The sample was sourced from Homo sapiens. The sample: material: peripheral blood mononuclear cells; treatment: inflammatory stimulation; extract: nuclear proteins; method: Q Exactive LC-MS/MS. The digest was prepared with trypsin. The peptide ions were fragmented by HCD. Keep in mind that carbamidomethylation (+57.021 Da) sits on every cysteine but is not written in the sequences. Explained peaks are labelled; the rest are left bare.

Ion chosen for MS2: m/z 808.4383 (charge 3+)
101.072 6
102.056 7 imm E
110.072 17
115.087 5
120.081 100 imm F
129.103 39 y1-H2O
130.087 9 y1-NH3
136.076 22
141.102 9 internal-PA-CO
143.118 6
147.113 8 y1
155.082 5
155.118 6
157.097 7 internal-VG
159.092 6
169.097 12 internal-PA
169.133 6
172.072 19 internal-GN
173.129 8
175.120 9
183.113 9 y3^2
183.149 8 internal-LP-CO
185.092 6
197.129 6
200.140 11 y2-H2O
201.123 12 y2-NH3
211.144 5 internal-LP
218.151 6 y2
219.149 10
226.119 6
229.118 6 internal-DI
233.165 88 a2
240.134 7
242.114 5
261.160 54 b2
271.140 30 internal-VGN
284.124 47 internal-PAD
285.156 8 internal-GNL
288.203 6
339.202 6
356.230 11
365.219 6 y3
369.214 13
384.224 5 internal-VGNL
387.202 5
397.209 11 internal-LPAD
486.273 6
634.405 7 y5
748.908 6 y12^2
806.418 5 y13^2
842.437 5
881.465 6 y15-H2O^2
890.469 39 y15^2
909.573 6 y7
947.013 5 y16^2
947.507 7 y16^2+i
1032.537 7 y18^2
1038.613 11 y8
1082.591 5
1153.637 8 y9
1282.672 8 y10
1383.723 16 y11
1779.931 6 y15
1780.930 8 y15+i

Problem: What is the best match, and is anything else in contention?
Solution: LFVGNLPADITEDEFKRLFAK (99%)

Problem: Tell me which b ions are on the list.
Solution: b2.

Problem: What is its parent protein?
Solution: Splicing factor, proline- and glutamine-rich (SFPQ, P23246), residues 299 to 319.

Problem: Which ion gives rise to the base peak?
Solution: m/z 120.081 is labelled imm F, which refers to the immonium ion of phenylalanine.